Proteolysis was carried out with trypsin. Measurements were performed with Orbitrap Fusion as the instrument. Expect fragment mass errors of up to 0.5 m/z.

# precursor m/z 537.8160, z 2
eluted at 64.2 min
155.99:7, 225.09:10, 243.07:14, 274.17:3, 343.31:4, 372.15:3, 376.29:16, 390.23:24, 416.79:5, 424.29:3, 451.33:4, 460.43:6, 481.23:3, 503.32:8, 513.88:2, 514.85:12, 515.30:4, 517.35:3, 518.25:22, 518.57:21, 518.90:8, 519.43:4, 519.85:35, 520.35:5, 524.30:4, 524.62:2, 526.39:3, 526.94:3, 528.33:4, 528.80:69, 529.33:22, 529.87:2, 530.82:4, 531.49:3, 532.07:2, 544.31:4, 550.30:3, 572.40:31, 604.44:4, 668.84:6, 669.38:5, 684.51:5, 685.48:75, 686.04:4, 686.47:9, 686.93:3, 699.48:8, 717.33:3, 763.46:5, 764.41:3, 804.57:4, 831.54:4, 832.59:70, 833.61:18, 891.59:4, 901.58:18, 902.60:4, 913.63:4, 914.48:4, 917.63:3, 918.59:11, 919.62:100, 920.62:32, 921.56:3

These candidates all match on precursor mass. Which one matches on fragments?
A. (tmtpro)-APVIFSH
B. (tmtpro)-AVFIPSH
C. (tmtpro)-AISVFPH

Answer: A, (tmtpro)-APVIFSH. Count the b and y ions that match: 10 for A, 6 for B and 4 for C.

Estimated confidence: 0.99
Explained peaks:
225.09 y2-H2O
243.07 y2
372.15 y3-H2O
376.29 b1
390.23 y3
503.32 y4
528.80 precursor-H2O²⁺
572.40 b3
685.48 b4
699.48 y6
804.57 a5
832.59 b5
833.61 b5+i
891.59 a6
901.58 b6-H2O
902.60 b6-H2O+i
919.62 b6
920.62 b6+i